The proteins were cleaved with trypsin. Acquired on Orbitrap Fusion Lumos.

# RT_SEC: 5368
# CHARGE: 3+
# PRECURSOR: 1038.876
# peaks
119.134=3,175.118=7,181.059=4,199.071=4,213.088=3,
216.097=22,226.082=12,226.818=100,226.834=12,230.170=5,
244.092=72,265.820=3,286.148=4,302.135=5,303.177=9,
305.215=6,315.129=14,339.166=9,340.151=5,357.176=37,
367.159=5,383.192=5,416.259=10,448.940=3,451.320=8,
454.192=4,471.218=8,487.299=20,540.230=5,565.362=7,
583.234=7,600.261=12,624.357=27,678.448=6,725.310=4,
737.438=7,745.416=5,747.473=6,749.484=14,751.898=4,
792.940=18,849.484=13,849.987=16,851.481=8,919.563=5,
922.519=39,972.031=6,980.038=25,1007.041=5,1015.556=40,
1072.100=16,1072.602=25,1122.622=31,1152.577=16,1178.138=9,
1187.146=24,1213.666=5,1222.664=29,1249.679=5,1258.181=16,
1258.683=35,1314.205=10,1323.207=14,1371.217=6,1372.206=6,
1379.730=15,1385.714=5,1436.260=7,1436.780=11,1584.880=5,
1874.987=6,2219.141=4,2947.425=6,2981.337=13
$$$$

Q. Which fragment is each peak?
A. 175.12 y1; 303.18 y2; 416.26 y3; 487.30 y4; 624.36 y5; 737.44 y6; 851.48 y7; 922.52 y8; 1152.58 y10; 1584.88 y11; 792.94 y11(2+); 849.48 y12(2+); 980.04 y14(2+); 1015.56 y15(2+); 1072.10 y16(2+); 1122.62 y17(2+); 1187.15 y18(2+); 1222.66 y19(2+); 1258.18 y20(2+); 1379.73 y22(2+); 1436.26 y23(2+); 244.09 b2; 357.18 b3; 471.22 b4; 600.26 b5; 286.15 y2-17; 1007.04 y15-17(2+); 1178.14 y18-18(2+); 1213.67 y19-18(2+); 1249.68 y20-17(2+); 1371.22 y22-17(2+); 226.08 b2-18; 339.17 b3-18; 340.15 b3-17; 454.19 b4-17; 583.23 b5-17; 725.31 b7-17; 216.10 a2; 302.14 int AET; 315.13 int NEA; 305.22 intact tag; 849.99 y12(2+) isotope; 1072.60 y16(2+) isotope; 1258.68 y20(2+) isotope

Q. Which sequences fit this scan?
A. NELNEAAETLANFLK(+304.21)DDANIHAIQR
Chance of being right: 0.99
Competing matches: none

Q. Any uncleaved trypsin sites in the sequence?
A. It contains 1, located after K15.

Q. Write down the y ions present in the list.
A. y1, y2, y3, y4, y5, y6, y7, y8, y10, y11, y12, y14, y15, y16, y17, y18, y19, y20, y22 and y23.

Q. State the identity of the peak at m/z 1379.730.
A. m/z 1379.730 = y22(2+); the last 22 residues (NEAAETLANFLKDDANIHAIQR), charge 2+.